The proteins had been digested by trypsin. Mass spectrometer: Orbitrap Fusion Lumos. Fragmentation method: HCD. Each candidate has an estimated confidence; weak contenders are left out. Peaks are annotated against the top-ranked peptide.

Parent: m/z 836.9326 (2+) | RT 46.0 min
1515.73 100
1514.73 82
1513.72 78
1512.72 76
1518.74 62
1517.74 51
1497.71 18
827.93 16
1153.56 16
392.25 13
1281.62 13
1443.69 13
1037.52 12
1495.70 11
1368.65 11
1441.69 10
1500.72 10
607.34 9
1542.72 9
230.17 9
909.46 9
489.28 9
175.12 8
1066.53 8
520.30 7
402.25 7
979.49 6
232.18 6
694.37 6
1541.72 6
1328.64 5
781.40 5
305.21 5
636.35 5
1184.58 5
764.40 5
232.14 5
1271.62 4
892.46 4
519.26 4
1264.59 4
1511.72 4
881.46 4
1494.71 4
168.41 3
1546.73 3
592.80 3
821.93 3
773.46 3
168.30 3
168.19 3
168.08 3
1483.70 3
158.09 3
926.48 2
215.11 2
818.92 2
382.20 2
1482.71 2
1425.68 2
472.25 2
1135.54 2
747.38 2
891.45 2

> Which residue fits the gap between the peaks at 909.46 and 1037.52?
For a gap of 128.06, the match is glutamine (Q), with residue mass 128.06.

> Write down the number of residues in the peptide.
Length: 13 residues.

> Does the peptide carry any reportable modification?
Yes, list a TMTpro tag on the N-terminus.

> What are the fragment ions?
m/z 175.12: y1
m/z 232.14: y2
m/z 402.25: y4
m/z 489.28: y5
m/z 636.35: y6
m/z 764.40: y7
m/z 892.46: y8
m/z 979.49: y9
m/z 1066.53: y10
m/z 1153.56: y11
m/z 1281.62: y12
m/z 392.25: b1
m/z 520.30: b2
m/z 607.34: b3
m/z 694.37: b4
m/z 781.40: b5
m/z 909.46: b6
m/z 1037.52: b7
m/z 1184.58: b8
m/z 1271.62: b9
m/z 1328.64: b10
m/z 158.09: y1-NH3
m/z 215.11: y2-NH3
m/z 472.25: y5-NH3
m/z 747.38: y7-NH3
m/z 1135.54: y11-H2O
m/z 1264.59: y12-NH3
m/z 891.45: b6-H2O
m/z 881.46: a6
m/z 827.93: parent-H2O++
m/z 305.21: tag ion

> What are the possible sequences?
[+304.2071]-SQSSSQQFSGIGR (very high, 99%)

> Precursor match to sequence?
Theory gives m/z 836.9323; the error is then +0.3 ppm.

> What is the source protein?
Probable ATP-dependent RNA helicase DDX17 (DDX17, Q92841), residues 672 to 684.

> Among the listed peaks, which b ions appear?
b1, b2, b3, b4, b5, b6, b7, b8, b9 and b10.

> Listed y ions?
y1, y2, y4, y5, y6, y7, y8, y9, y10, y11 and y12.